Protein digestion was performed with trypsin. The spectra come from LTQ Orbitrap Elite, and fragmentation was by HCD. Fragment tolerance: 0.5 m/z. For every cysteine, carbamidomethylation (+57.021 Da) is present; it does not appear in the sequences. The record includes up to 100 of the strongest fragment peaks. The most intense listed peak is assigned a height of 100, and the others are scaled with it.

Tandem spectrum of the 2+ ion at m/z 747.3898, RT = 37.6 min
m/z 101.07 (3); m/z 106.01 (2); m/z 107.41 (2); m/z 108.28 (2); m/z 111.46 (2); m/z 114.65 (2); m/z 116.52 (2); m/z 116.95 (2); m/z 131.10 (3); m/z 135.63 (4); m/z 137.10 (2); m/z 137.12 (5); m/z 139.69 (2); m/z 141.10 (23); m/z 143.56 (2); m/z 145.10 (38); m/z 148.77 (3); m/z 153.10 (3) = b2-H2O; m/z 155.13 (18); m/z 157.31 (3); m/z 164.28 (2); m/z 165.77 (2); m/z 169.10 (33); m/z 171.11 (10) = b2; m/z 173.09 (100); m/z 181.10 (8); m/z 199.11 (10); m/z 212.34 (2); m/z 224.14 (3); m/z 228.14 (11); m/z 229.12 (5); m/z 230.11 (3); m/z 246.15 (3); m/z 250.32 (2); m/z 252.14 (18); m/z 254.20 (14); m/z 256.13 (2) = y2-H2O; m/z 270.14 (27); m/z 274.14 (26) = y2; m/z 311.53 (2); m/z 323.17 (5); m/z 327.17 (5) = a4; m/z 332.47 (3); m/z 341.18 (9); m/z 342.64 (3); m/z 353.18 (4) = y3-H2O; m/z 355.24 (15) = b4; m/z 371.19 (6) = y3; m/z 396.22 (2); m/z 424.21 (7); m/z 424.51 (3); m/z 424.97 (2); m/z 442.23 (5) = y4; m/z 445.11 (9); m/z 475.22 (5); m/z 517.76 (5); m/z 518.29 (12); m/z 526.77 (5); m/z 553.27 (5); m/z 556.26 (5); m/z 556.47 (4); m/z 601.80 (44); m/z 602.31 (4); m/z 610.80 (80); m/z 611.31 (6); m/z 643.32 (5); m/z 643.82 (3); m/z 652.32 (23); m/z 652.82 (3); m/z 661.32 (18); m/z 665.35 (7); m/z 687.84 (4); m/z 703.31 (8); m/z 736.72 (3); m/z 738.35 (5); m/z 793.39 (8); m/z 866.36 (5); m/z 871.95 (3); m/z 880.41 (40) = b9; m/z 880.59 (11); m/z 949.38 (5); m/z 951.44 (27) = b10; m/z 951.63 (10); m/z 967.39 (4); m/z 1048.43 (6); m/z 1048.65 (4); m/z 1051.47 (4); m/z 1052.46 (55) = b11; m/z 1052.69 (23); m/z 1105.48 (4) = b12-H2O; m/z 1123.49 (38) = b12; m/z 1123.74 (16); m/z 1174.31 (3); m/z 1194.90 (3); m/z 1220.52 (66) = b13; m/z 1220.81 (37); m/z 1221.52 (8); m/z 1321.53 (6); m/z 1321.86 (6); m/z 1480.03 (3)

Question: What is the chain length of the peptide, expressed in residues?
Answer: It has 15 residues.

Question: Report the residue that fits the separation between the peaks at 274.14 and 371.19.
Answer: The step is 97.05; proline (P) has residue mass 97.05 and matches it.

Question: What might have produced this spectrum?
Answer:
- GLPSPDAQNATAPVR	0.85

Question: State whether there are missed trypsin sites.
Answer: Zero missed sites.

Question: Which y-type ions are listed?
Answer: y2, y3 and y4.